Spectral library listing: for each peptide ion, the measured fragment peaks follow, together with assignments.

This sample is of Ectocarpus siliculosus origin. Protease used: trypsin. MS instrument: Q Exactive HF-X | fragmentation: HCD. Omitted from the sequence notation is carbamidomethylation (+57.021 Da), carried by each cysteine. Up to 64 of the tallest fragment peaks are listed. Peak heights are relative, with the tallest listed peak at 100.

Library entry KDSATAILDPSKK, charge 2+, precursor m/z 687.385
1. (101.108,4) "a1"
2. (101.716,2)
3. (110.072,5)
4. (129.091,2)
5. (129.102,48) "y1-H2O"
6. (130.087,5) "y1-NH3"
7. (136.076,4)
8. (147.113,14) "y1"
9. (159.077,3) "internal SA"
10. (175.119,9)
11. (185.093,3) "internal PS"
12. (200.140,3)
13. (210.025,2)
14. (216.136,6) "a2"
15. (216.162,4)
16. (226.119,8) "b2-H2O"
17. (228.136,4)
18. (244.130,12) "b2"
19. (258.145,3)
20. (274.189,4)
21. (275.208,10) "y2"
22. (276.158,3)
23. (301.188,2)
24. (311.174,3)
25. (313.150,2) "b3-H2O"
26. (313.187,15) "internal PSK"
27. (329.184,3)
28. (331.163,3) "b3"
29. (331.202,2)
30. (357.217,2) "internal ATAI"
31. (362.242,3) "y3"
32. (402.200,4) "b4"
33. (424.258,4)
34. (425.242,3)
35. (441.281,8) "y4-H2O"
36. (442.271,5) "y4-NH3"
37. (459.293,100) "y4"
38. (485.235,3) "b5-H2O"
39. (503.250,3) "b5"
40. (541.337,2)
41. (556.279,3) "b6-H2O"
42. (559.276,2)
43. (574.291,8) "b6"
44. (623.338,5) "y12(2+)"
45. (643.313,2)
46. (659.370,4)
47. (669.319,5)
48. (669.436,4)
49. (670.422,14)
50. (678.381,10) "prec-H2O(2+)"
51. (678.877,13) "prec-NH3(2+)"
52. (800.465,9) "b8"
53. (801.479,3)
54. (871.537,7) "y8"
55. (897.470,6) "b9-H2O"
56. (898.456,3) "b9-NH3"
57. (915.479,46) "b9"
58. (972.579,9) "y9"
59. (1043.615,4) "y10"
60. (1098.536,4)
61. (1099.558,4) "b11"
62. (1130.643,11) "y11"
63. (1227.667,4) "b12"
64. (1245.667,11) "y12"
Reliability: 0.99

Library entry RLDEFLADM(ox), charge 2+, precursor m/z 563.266
1. (81.071,14)
2. (84.045,8) "immonium E-H2O"
3. (84.081,24)
4. (86.097,83) "immonium L/I"
5. (102.055,10) "immonium E"
6. (110.072,15)
7. (120.081,34) "immonium F"
8. (123.117,66)
9. (129.102,23)
10. (130.087,8)
11. (136.076,17)
12. (143.094,19)
13. (143.118,7)
14. (145.050,8)
15. (147.113,12)
16. (149.027,6)
17. (154.050,9)
18. (159.077,6)
19. (159.092,7)
20. (166.053,100) "y1"
21. (166.159,8)
22. (171.077,9)
23. (173.129,6)
24. (175.119,14)
25. (182.045,17)
26. (184.133,16)
27. (185.129,6)
28. (187.144,7)
29. (199.072,9)
30. (201.124,5)
31. (202.108,93)
32. (216.123,24)
33. (217.082,25) "y2-CH4SO"
34. (233.129,8)
35. (235.075,8)
36. (245.150,9)
37. (246.044,8)
38. (263.069,26) "y2-H2O"
39. (281.080,65) "y2"
40. (284.186,27)
41. (284.683,35)
42. (325.723,9)
43. (334.106,11) "y3-H2O"
44. (346.151,10)
45. (352.117,16) "y3"
46. (360.163,10)
47. (367.260,6)
48. (369.188,14)
49. (384.736,13)
50. (385.219,13) "b3"
51. (391.744,9)
52. (426.275,7)
53. (456.758,9)
54. (463.764,11)
55. (485.286,21)
56. (514.260,16) "b4"
57. (516.249,7)
58. (661.330,27) "b5"
59. (685.392,7)
60. (746.420,19) "a6"
61. (774.415,32) "b6"
62. (817.457,18) "a7"
63. (845.451,27) "b7"
64. (960.479,24) "b8"
Reliability: 0.99

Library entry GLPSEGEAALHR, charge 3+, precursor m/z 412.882
1. (86.097,38) "immonium L/I"
2. (87.056,4)
3. (110.072,49) "immonium H"
4. (112.088,3) "immonium R-NH3"
5. (120.081,13)
6. (123.118,2)
7. (129.102,15)
8. (130.087,5)
9. (136.076,17)
10. (138.066,7)
11. (143.118,77) "a2"
12. (147.113,8)
13. (157.097,3)
14. (158.092,5) "y1-NH3"
15. (171.113,23) "b2"
16. (173.129,4)
17. (175.119,23) "y1"
18. (183.113,3)
19. (185.093,3)
20. (189.087,5)
21. (200.140,3)
22. (201.124,4)
23. (212.119,8)
24. (215.140,3)
25. (215.186,6)
26. (217.082,5)
27. (218.150,7)
28. (228.135,5)
29. (232.140,9)
30. (235.144,8)
31. (240.113,4)
32. (257.139,70)
33. (258.616,3)
34. (263.139,3)
35. (270.169,3)
36. (274.188,3)
37. (285.135,51)
38. (312.167,17)
39. (312.715,3)
40. (329.193,12)
41. (356.182,3) "y10(3+)"
42. (367.692,3)
43. (379.210,5)
44. (380.145,2)
45. (403.213,3)
46. (425.263,4) "y3"
47. (436.232,11)
48. (437.250,19)
49. (442.278,3)
50. (496.299,3) "y4"
51. (533.245,9)
52. (539.330,100)
53. (550.274,16)
54. (552.278,12)
55. (554.298,4)
56. (567.336,3) "y5"
57. (572.305,10)
58. (598.385,5)
59. (653.326,52)
60. (663.310,4)
61. (686.398,16)
62. (709.419,2)
63. (753.404,4) "y7"
64. (969.470,3) "y9"
Reliability: 0.99

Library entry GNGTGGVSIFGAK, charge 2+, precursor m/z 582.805
1. (84.045,13)
2. (84.081,26) "immonium K-NH3"
3. (86.097,100) "immonium L/I"
4. (88.040,11)
5. (101.071,22)
6. (102.056,12)
7. (110.072,28)
8. (120.081,37) "immonium F"
9. (123.117,12)
10. (127.050,17)
11. (129.103,74) "y1-H2O"
12. (130.087,20) "y1-NH3"
13. (131.082,14)
14. (136.076,43)
15. (141.103,23)
16. (143.118,11)
17. (147.113,42) "y1"
18. (155.045,15) "b2-NH3"
19. (159.077,14)
20. (169.098,21)
21. (172.072,39) "b2"
22. (175.119,31)
23. (185.165,14)
24. (197.129,10)
25. (200.140,43) "y2-H2O"
26. (201.123,11) "y2-NH3"
27. (202.107,10)
28. (211.083,12) "b3-H2O"
29. (223.155,10)
30. (226.118,11)
31. (228.098,14)
32. (228.135,11)
33. (229.094,15) "b3"
34. (249.160,13)
35. (251.151,12)
36. (267.110,17)
37. (275.172,29) "y3"
38. (285.120,26)
39. (295.104,12)
40. (339.166,23)
41. (341.145,14)
42. (422.240,38) "y4"
43. (456.749,22)
44. (459.269,21)
45. (527.771,16)
46. (556.282,10)
47. (565.289,19)
48. (572.354,18)
49. (586.320,20)
50. (622.357,42) "y6"
51. (651.344,10)
52. (714.413,10)
53. (735.343,36)
54. (736.337,12)
55. (744.401,23)
56. (778.450,19) "y8"
57. (806.397,13)
58. (815.438,22)
59. (834.412,17)
60. (835.467,54) "y9"
61. (912.491,33)
62. (936.514,11) "y10"
63. (937.475,11)
64. (993.533,11) "y11"
Reliability: 0.99

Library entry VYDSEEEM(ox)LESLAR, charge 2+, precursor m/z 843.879
1. (120.081,19)
2. (129.103,17)
3. (136.063,5)
4. (136.076,100) "immonium Y"
5. (143.119,6)
6. (147.113,11)
7. (152.057,5)
8. (155.081,5)
9. (159.092,8)
10. (171.113,9)
11. (175.119,27) "y1"
12. (199.108,5)
13. (203.067,5) "internal DS"
14. (212.102,5)
15. (217.082,7) "internal SE"
16. (228.134,7)
17. (235.144,86) "a2"
18. (240.135,8)
19. (246.156,19) "y2"
20. (259.093,5) "internal EE"
21. (262.154,6)
22. (263.139,29) "b2"
23. (265.118,7)
24. (266.125,7)
25. (279.098,12) "internal YD"
26. (283.144,14)
27. (293.113,27)
28. (311.139,8)
29. (314.099,8)
30. (341.146,6)
31. (359.241,8) "y3"
32. (366.131,6) "internal YDS"
33. (378.166,20) "b3"
34. (446.272,32) "y4"
35. (453.163,5)
36. (456.176,13)
37. (470.188,34)
38. (555.276,7)
39. (566.245,9)
40. (575.317,23) "y5"
41. (583.271,12)
42. (688.401,17) "y6"
43. (771.436,10) "y7-CH4SO"
44. (812.449,13)
45. (835.436,17) "y7"
46. (863.424,11)
47. (876.463,8)
48. (900.480,14) "y8-CH4SO"
49. (933.478,19)
50. (964.478,23) "y8"
51. (1029.520,16) "y9-CH4SO"
52. (1039.610,7)
53. (1044.520,6)
54. (1061.526,35)
55. (1093.521,26) "y9"
56. (1132.576,15)
57. (1158.575,6)
58. (1183.598,10)
59. (1222.570,9) "y10"
60. (1245.593,12) "y11-CH4SO"
61. (1309.591,16) "y11"
62. (1360.626,24) "y12-CH4SO"
63. (1406.617,6) "y12-H2O"
64. (1424.623,26) "y12"
Reliability: 0.99